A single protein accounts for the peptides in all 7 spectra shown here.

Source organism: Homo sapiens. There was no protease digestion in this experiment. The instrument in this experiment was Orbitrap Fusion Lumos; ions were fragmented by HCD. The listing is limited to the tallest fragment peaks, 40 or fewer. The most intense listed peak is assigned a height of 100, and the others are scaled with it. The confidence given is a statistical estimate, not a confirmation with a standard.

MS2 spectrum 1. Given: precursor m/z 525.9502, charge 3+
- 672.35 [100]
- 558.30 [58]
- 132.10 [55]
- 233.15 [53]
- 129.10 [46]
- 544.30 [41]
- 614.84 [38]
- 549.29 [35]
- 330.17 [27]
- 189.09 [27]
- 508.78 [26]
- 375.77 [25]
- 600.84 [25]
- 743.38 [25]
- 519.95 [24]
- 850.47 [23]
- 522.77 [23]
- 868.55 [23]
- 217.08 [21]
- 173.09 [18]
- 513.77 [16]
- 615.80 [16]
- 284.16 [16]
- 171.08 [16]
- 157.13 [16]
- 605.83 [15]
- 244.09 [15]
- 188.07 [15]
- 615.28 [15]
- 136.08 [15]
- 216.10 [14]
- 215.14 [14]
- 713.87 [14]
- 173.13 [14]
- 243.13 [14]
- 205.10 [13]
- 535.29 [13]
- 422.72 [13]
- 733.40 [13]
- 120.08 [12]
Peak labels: 132.10 = y1, 171.08 = int. TS-H2O, 189.09 = int. TS, 215.14 = y2-H2O, 217.08 = int. DT, 233.15 = y2, 330.17 = y3-H2O, 422.72 = b8++, 513.77 = b10-H2O++, 519.95 = precursor-H2O+++, 522.77 = b10++, 549.29 = b11-H2O++, 558.30 = b11++, 605.83 = b12-H2O++, 614.84 = b12++, 615.28 = b6, 672.35 = b13++, 713.87 = b14-H2O++, 743.38 = b7
Peptide: GDRQTGKTSIAIDTI
Match confidence: 99%

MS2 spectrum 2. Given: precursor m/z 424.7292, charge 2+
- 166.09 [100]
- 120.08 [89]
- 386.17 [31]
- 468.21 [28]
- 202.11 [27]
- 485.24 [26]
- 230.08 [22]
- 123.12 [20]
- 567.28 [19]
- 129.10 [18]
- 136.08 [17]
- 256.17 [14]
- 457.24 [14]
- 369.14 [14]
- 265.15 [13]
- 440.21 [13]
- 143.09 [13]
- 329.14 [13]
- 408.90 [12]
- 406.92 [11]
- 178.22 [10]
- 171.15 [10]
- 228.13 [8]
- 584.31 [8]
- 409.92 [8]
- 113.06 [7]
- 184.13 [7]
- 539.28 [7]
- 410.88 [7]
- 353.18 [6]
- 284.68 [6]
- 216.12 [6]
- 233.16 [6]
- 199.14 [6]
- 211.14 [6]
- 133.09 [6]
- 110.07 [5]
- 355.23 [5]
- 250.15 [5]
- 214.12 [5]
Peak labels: 120.08 = immonium F, 166.09 = y1, 171.15 = int. VV-CO, 199.14 = int. VV, 214.12 = int. NV, 230.08 = b2, 256.17 = int. VGV, 265.15 = y2, 329.14 = b3, 355.23 = int. VGVV, 369.14 = b4-NH3, 386.17 = b4, 457.24 = a5, 468.21 = b5-NH3, 485.24 = b5, 567.28 = b6-NH3, 584.31 = b6
Peptide: DNVGVVVF
Match confidence: 99%

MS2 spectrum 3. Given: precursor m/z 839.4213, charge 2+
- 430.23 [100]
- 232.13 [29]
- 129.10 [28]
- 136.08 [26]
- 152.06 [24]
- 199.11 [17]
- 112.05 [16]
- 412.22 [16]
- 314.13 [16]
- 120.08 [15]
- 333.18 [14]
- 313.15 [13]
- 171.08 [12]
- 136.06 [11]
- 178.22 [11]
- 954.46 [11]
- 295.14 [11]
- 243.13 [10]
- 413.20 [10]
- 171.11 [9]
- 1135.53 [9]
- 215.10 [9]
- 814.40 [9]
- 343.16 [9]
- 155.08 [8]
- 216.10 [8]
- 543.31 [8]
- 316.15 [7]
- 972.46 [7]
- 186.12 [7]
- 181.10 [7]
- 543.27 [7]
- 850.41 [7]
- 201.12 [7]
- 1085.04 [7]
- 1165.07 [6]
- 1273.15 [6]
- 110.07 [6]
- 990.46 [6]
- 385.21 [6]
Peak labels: 136.08 = immonium Y, 171.11 = int. PT-CO, 181.10 = int. PT-H2O, 199.11 = int. PT, 215.10 = y2-NH3, 216.10 = int. TN, 232.13 = y2, 243.13 = b2, 295.14 = int. PTN-H2O, 313.15 = int. PTN, 316.15 = y3-NH3, 333.18 = y3, 343.16 = int. AGDV, 412.22 = y4-H2O, 413.20 = y4-NH3, 430.23 = y4, 543.27 = b5, 543.31 = y5, 814.40 = b8, 954.46 = b10-H2O, 972.46 = b10, 1135.53 = b11
Peptide: IETQAGDVSAYIPTNV
Match confidence: 99%

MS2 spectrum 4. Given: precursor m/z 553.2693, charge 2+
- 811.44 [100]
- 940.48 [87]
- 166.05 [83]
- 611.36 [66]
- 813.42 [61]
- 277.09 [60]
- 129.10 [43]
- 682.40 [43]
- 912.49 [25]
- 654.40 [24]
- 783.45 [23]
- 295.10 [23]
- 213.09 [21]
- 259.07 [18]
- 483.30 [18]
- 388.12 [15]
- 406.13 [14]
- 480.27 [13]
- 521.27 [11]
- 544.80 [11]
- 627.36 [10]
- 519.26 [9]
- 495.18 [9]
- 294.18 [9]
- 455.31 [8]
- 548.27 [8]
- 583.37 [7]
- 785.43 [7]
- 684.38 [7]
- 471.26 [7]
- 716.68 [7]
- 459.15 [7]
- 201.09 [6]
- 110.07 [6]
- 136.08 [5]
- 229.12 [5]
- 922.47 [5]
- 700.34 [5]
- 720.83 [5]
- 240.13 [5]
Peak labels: 166.05 = y1, 201.09 = int. AE, 277.09 = y2-H2O, 295.10 = y2, 406.13 = y3-H2O, 455.31 = a4, 483.30 = b4, 495.18 = y4, 521.27 = precursor-CH4SO++, 583.37 = a5, 611.36 = b5, 654.40 = a6, 682.40 = b6, 783.45 = a7, 811.44 = b7, 912.49 = a8, 922.47 = b8-H2O, 940.48 = b8
Peptide: LRNVQAEEM[Oxidation]
Match confidence: 99%

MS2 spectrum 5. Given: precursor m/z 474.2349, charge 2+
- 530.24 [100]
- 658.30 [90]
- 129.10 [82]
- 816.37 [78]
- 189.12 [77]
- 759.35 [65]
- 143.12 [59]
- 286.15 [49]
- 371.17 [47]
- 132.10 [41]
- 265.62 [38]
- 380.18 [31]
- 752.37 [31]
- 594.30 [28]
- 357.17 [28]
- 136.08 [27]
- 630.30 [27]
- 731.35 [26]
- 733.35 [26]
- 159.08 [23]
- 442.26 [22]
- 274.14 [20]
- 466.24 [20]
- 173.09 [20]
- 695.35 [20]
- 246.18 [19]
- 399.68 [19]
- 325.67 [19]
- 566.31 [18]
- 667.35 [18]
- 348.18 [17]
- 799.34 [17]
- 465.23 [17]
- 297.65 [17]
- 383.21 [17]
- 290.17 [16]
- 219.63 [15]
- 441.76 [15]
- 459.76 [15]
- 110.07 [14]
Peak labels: 132.10 = y1, 159.08 = int. TG, 189.12 = y2, 265.62 = b4++, 286.15 = b2, 290.17 = y3, 371.17 = b6-H2O++, 380.18 = b6++, 383.21 = b3, 399.68 = b7-H2O++, 465.23 = precursor-H2O++, 466.24 = b4-CH4SO, 530.24 = b4, 594.30 = b5-CH4SO, 630.30 = a5, 658.30 = b5, 695.35 = b6-CH4SO, 731.35 = a6, 752.37 = b7-CH4SO, 759.35 = b6, 799.34 = b7-NH3, 816.37 = b7
Peptide: REPM[Oxidation]QTGI
Match confidence: 99%

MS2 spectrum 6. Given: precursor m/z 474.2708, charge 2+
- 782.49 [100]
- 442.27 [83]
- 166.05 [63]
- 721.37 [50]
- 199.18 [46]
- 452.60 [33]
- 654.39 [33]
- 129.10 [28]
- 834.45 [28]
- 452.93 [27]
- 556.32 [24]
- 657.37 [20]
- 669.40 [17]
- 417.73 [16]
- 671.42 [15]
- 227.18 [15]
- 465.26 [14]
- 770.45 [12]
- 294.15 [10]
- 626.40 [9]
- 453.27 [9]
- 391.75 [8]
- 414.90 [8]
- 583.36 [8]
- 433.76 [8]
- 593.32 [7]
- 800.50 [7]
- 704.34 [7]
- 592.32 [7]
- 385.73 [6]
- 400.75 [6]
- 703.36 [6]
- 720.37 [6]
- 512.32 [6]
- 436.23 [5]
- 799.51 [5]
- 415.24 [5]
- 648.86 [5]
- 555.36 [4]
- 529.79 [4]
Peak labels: 166.05 = y1, 199.18 = a2, 227.18 = b2, 294.15 = y2, 385.73 = y7-CH4SO++, 391.75 = b7++, 417.73 = y7++, 442.27 = precursor-CH4SO++, 465.26 = precursor-H2O++, 512.32 = b4, 555.36 = a5, 583.36 = b5, 592.32 = y5, 626.40 = a6, 654.39 = b6, 657.37 = y6-CH4SO, 703.36 = y6-H2O, 704.34 = y6-NH3, 721.37 = y6, 770.45 = y7-CH4SO, 782.49 = b7, 834.45 = y7
Peptide: LLERAAKM[Oxidation]
Match confidence: 99%

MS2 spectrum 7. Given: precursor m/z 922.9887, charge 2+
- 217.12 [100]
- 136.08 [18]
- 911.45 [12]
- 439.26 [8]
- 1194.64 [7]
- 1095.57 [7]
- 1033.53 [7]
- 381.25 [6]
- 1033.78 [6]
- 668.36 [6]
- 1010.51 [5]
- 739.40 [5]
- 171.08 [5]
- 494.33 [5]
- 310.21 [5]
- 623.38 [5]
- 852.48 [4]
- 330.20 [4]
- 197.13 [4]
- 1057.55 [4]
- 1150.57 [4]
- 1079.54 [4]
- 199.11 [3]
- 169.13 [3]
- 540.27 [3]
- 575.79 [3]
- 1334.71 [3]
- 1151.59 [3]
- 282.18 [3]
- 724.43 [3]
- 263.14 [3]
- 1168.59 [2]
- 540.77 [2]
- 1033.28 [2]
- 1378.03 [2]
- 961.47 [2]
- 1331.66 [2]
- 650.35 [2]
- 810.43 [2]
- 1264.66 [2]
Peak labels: 136.08 = immonium Y, 169.13 = int. PV-CO, 197.13 = int. PV, 199.11 = y2-H2O, 217.12 = y2, 282.18 = b3, 310.21 = int. LPV, 330.20 = y3, 381.25 = b4, 439.26 = int. PVIE, 494.33 = b5, 623.38 = b6, 668.36 = int. PVIETQ, 724.43 = b7, 852.48 = b8, 1095.57 = b11, 1194.64 = b12
Peptide: ALPVIETQAGDVSAYIPT
Match confidence: 99%

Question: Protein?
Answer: ATP synthase F(1) complex subunit alpha, mitochondrial (ATP5F1A, P25705).

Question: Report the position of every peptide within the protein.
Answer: LRNVQAEEM (87-95), DNVGVVVF (112-119), REPMQTGI (186-193), GDRQTGKTSIAIDTI (212-226), LLERAAKM (348-355), ALPVIETQAGDVSAYIPT (366-383), IETQAGDVSAYIPTNV (370-385).

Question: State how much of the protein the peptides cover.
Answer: Residue count: 68 covered of 553 total (12%).